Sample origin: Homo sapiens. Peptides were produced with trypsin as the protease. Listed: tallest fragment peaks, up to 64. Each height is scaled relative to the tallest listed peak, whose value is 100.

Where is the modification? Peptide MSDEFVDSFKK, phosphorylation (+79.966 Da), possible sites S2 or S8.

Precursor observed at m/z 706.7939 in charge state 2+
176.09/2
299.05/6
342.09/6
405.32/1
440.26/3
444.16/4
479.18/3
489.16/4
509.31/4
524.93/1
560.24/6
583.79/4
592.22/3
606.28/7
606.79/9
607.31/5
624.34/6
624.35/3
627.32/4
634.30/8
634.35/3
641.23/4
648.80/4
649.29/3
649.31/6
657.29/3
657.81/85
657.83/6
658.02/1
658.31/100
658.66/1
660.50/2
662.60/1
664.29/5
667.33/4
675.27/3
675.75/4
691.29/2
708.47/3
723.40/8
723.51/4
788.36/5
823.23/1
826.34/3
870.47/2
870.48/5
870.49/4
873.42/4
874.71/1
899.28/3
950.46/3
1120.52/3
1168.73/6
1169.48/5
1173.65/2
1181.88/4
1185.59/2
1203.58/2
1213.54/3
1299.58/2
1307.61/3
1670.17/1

There is a fit between b2 at 299.05, y5 at 624.34 and y6 at 723.40 and S2, and none between b2 at 299.05, y5 at 624.34 and y6 at 723.40 and S8. Assigned site S2: MS[Phospho]DEFVDSFKK.

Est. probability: 99%
Marked peaks:
658.31,parent-H3PO4^2+ M+1
657.81,parent-H3PO4^2+
723.40,y6
624.34,y5
299.05,b2
870.48,y7
607.31,y5-NH3
509.31,y4
592.22,b5-H3PO4
691.29,b6-H3PO4